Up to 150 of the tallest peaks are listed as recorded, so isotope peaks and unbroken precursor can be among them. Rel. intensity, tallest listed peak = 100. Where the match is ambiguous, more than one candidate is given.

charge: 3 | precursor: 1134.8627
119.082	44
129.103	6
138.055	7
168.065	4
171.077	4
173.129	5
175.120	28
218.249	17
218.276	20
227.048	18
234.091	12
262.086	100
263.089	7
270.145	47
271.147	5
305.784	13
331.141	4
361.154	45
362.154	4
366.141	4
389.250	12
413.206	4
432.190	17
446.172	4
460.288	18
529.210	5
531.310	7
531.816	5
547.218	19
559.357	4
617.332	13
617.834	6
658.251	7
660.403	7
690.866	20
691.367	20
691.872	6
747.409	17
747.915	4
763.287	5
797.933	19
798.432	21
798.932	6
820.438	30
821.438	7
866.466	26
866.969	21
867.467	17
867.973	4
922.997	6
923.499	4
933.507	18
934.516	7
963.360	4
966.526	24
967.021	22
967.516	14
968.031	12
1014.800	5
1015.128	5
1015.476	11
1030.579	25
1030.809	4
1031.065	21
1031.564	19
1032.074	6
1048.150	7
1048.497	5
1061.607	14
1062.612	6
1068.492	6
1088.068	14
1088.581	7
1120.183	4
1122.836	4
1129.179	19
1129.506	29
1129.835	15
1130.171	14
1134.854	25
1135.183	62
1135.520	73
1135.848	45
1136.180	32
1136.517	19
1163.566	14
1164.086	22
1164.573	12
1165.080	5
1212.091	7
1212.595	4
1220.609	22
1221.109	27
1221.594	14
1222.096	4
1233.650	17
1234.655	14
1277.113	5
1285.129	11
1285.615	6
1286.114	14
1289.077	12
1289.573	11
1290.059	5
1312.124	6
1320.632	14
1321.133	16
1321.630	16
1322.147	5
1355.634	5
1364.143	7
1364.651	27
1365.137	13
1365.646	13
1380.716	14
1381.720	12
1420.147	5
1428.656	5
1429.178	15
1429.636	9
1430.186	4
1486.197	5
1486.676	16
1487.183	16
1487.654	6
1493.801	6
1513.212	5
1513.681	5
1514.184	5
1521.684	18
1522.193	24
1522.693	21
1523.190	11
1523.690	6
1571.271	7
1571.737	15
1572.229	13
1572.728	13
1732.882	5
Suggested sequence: TC[Carbamidomethyl]VADESAENC[Trioxidation]DKSLHTLFGDKLC[Carbamidomethyl]TVATLR
Confidence: strong, 85%
Modified residues: carbamidomethylation on C2, trioxidation on C11 and carbamidomethylation on C24; Elemental formula: C139H228N40O53S3; Calculated monoisotopic mass: 3401.5538 Da; Precursor mass error: +3.7 ppm; Measured neutral mass: 3401.566 Da
Fragment assignments:
262.086 → b2+
1135.520 → p+++ 2nd isotope
1135.183 → p+++ isotope
1135.848 → p+++ 3rd isotope
361.154 → b3+
820.438 → y7+
1129.506 → p-NH3+++ isotope
175.120 → y1+
1221.109 → y21++ isotope
866.466 → y15++
1030.579 → y18++
1134.854 → p+++
1522.193 → y27++ isotope
966.526 → y17++
967.021 → y17++ isotope
1220.609 → y21++
1522.693 → y27++ 2nd isotope
798.432 → y14++ isotope
866.969 → y15++ isotope
691.367 → y12++ isotope
690.866 → y12++
797.933 → y14++
1129.179 → p-NH3+++
547.218 → b5+
460.288 → y4+
933.507 → y8+
1521.684 → y27++
432.190 → b4+
747.409 → y13++
1233.650 → y11+
867.467 → y15++ 2nd isotope
1321.133 → y23++ isotope
1321.630 → y23++ 2nd isotope
1129.835 → p-NH3+++ 2nd isotope
1320.632 → y23++
1061.607 → y9+
1234.655 → y11+ isotope
1380.716 → y12+
1088.068 → y19++
1163.566 → y20++
1130.171 → p-NH3+++ 3rd isotope
967.516 → y17++ 2nd isotope
617.332 → y11++
389.250 → y3+
1381.720 → y12+ isotope
234.091 → a2+
1285.129 → y22++
1523.190 → y27++ 3rd isotope
1364.143 → y24++
531.310 → y9++
660.403 → y6+
821.438 → y7+ isotope
658.251 → b6-H2O+
263.089 → b2+ isotope
934.516 → y8+ isotope
1212.091 → y21-NH3++
1571.271 → y28++
1062.612 → y9+ isotope
1312.124 → y23-NH3++
798.932 → y14++ 2nd isotope
1493.801 → y13+
617.834 → y11++ isotope
922.997 → y16++
691.872 → y12++ 2nd isotope
531.816 → y9++ isotope
529.210 → b5-H2O+
1420.147 → y25-NH3++
1486.197 → y26++
763.287 → b7+
1355.634 → y24-NH3++
1513.212 → y27-NH3++
1428.656 → y25++
963.360 → b9+
446.172 → internal C[Carbamidomethyl]VAD
362.154 → b3+ isotope
1212.595 → y21-NH3++ isotope
331.141 → internal C[Carbamidomethyl]VA
867.973 → y15++ 3rd isotope
747.915 → y13++ isotope
559.357 → y5+
923.499 → y16++ isotope

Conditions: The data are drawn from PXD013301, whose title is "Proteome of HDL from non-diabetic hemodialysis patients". Organism(s): Homo sapiens. Sample conditions: material: HDL from plasma; clinical group: healthy control (potential kidney donor). The protein sample was treated with trypsin for digestion. The data come from Q Exactive.